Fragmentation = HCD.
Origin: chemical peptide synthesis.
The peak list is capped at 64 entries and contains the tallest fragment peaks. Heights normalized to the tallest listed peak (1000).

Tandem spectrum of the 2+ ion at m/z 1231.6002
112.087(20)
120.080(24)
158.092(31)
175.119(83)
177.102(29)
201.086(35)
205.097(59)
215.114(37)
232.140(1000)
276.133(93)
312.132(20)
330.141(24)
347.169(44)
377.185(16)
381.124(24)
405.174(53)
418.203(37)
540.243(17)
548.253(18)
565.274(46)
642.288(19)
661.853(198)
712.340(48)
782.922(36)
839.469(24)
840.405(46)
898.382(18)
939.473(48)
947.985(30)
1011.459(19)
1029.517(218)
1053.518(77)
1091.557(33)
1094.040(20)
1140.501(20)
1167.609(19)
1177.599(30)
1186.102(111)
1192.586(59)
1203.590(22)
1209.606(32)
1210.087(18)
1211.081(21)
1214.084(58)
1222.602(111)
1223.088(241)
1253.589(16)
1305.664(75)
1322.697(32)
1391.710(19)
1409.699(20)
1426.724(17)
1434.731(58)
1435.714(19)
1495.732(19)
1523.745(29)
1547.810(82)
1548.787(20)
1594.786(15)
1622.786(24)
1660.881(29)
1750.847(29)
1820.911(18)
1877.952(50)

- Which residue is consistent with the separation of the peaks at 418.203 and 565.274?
  The gap amounts to 147.071; the matching residue is phenylalanine (F) at residue mass 147.068.

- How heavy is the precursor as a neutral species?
  The neutral mass is 2461.186 Da, from (m/z − 1.00728) × 2.

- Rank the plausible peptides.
  GFAEYGC[Carbamidomethyl]ILEIRNVQFFADGR, probability 99%

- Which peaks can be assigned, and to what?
  112.09: immonium R-NH3; 120.08: immonium F; 158.09: y1-NH3; 175.12: y1; 177.10: a2; 201.09: internal AE; 205.10: b2; 215.11: y2-NH3; 232.14: y2; 276.13: b3; 330.14: y3-NH3; 347.17: y3; 377.19: a4; 381.12: internal YGC[Carbamidomethyl]; 405.17: b4; 418.20: y4; 548.25: y5-NH3; 565.27: y5; 661.85: y11^2+; 712.34: y6; 782.92: y13^2+; 839.47: y14^2+; 840.41: y7; 898.38: b8; 939.47: y8; 947.99: y16^2+; 1011.46: b9; 1029.52: y17^2+; 1053.52: y9; 1094.04: y18^2+; 1140.50: b10; 1192.59: y10-NH3; 1209.61: y10; 1222.60: precursor-H2O^2+; 1223.09: precursor-NH3^2+; 1253.59: b11; 1305.66: y11-NH3; 1322.70: y11; 1409.70: b12; 1434.73: y12-NH3; 1495.73: a13; 1523.75: b13; 1547.81: y13-NH3; 1622.79: b14; 1660.88: y14-NH3; 1750.85: b15; 1820.91: y15-NH3; 1877.95: y16-NH3

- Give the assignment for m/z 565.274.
  The peak at m/z 565.274 is assigned to y5, which represents the last 5 residues (FADGR), charge 1+.

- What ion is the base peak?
  Peak at m/z 232.140, assigned y2: the last 2 residues (GR), charge 1+.

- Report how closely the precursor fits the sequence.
  The calculated value is m/z 1231.5997, and the resulting error is +0.4 ppm.

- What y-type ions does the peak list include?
  y1, y2, y3, y4, y5, y6, y7, y8, y9, y10, y11, y13, y14, y16, y17 and y18.